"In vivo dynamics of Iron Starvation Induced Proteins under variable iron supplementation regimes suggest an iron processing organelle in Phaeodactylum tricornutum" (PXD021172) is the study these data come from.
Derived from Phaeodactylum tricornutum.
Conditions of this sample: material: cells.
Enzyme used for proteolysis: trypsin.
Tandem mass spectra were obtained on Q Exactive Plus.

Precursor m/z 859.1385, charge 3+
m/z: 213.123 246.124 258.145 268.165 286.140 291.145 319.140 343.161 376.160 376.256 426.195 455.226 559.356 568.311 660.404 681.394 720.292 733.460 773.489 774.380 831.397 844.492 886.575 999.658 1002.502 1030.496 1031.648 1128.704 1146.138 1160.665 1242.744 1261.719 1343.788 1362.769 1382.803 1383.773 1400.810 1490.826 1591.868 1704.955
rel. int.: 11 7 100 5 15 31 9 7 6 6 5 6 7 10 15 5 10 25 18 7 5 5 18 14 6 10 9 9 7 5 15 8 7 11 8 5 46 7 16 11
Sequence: (cam)-DIGTAAATILTQTTEGLQPFLTKK
Probability: 0.25
Lower-ranked matches: D(cam)IGTAAATILTQTTEGLQPFLTKK (confidence 0.10)
Measured neutral mass: 2574.394 Da
Fragment matches, taking the likeliest candidate:
a2+	258.145
b2+	286.140
b3+	343.161
y3+	376.256
b4-H2O+	426.195
y6+	733.460
y7-NH3+	844.492
y10+	1160.665
y11+	1261.719
y12+	1362.769
y13+	1490.826
y14+	1591.868
y15+	1704.955